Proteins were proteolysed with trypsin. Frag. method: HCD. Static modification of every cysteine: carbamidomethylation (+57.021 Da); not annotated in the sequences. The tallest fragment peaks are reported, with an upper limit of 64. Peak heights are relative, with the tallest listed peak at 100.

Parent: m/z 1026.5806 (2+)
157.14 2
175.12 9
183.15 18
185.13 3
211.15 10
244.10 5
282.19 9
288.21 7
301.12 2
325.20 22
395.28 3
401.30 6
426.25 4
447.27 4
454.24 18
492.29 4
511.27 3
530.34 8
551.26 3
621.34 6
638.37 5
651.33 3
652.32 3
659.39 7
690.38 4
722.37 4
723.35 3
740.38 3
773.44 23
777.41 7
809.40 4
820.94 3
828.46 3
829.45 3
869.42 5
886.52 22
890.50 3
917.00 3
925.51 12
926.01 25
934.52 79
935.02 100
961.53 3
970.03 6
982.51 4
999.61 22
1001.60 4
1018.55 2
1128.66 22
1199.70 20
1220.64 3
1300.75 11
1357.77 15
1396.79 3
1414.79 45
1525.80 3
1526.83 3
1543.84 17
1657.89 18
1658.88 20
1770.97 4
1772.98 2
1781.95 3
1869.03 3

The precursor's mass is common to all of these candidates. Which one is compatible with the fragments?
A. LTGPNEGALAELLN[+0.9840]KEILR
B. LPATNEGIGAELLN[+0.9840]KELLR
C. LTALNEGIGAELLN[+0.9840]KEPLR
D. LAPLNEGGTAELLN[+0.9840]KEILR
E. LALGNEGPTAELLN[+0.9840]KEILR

D (LAPLNEGGTAELLN[+0.9840]KEILR). Compare the matched b and y ions: 6 for A, 7 for B, 1 for C, 14 for D and 8 for E.

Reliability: very high, 99%
Fragment assignments: y6 = 773.44, y15-17^2 = 820.94, y15^2 = 829.45, y7 = 886.52, y17-18^2 = 925.51, y17-17^2 = 926.01, y17^2 = 934.52, y17^2 M+1 = 935.02, y18^2 = 970.03, y8 = 999.61, y9 = 1128.66, y10 = 1199.70, y11 = 1300.75, y12 = 1357.77, y13-18 = 1396.79, y13 = 1414.79, y14-18 = 1525.80, y14-17 = 1526.83, y14 = 1543.84, y15 = 1657.89, y15 M+1 = 1658.88, y16 = 1770.97